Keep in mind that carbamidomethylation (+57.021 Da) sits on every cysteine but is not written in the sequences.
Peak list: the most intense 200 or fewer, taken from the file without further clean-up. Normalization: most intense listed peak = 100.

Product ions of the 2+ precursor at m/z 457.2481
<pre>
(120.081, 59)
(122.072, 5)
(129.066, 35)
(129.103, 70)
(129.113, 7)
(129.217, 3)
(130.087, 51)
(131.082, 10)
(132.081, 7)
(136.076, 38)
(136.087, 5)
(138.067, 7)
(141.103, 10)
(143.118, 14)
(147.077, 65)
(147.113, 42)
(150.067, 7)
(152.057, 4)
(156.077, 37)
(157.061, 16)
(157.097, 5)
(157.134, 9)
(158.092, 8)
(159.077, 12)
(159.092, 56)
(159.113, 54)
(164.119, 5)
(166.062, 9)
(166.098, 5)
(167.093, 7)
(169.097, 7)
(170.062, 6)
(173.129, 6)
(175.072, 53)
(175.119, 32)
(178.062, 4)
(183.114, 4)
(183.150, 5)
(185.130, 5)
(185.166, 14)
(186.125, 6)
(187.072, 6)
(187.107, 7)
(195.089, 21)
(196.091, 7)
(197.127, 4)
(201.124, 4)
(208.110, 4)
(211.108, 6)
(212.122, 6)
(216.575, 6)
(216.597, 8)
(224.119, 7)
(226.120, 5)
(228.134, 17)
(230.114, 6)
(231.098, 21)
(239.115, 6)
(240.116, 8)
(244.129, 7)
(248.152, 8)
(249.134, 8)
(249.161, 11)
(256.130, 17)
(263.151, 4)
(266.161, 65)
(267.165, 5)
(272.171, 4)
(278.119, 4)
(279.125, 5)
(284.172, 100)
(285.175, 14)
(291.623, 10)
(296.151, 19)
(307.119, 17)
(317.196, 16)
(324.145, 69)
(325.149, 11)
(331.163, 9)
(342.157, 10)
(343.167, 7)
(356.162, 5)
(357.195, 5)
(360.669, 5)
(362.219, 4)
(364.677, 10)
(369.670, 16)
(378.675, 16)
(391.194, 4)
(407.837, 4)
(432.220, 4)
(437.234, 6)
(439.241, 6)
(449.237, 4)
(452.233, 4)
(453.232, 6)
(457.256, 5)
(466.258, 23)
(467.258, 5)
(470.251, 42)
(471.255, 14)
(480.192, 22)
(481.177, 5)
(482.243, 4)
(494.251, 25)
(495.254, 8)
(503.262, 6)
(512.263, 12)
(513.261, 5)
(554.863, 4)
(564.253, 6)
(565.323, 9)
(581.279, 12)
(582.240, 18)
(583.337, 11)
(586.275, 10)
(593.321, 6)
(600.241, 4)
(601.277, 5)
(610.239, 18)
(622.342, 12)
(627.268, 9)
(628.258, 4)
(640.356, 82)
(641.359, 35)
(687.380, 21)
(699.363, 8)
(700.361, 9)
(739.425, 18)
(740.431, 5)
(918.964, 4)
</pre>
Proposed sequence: SSVGIWHK (confidence 99%)
Mods: none
Formula: C42H64N12O11
Precursor error: -0.1 ppm
Explained intensity: 42%
From protein: Probable fimbrial chaperone EcpB (PMI3001, B4F011)
Protein positions: 213-220
Taxon: Proteus mirabilis
Precursor neutral mass: 912.482 Da
Order not shown by the fragments: none
Peaks accounted for: 129.10 [y1-H2O+] | 130.09 [y1-NH3+] | 147.08 [a2+] | 147.11 [y1+] | 157.06 [b2-H2O+] | 159.09 [imm W] | 175.07 [b2+] | 226.12 [int SVG-H2O] | 244.13 [int SVG] | 256.13 [b3-H2O+] | 266.16 [y2-H2O+] | 267.17 [y2-H2O+ M+1] | 284.17 [y2+] | 285.18 [y2+ M+1] | 331.16 [b4+] | 357.20 [int GIW] | 470.25 [y3+] | 471.26 [y3+ M+1] | 494.25 [int GIWH] | 495.25 [int GIWH M+1] | 565.32 [y4-H2O+] | 583.34 [y4+] | 640.36 [y5+] | 641.36 [y5+ M+1] | 739.43 [y6+] | 740.43 [y6+ M+1]

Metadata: Organisms in this study: Candida albicans and Proteus mirabilis HI4320. The sample: strain: HI4320; medium: KBM cell culture medium; treatment: none (unconditioned medium); time: 5 h. The peptides result from digestion with trypsin. The measurements were made on Q Exactive HF.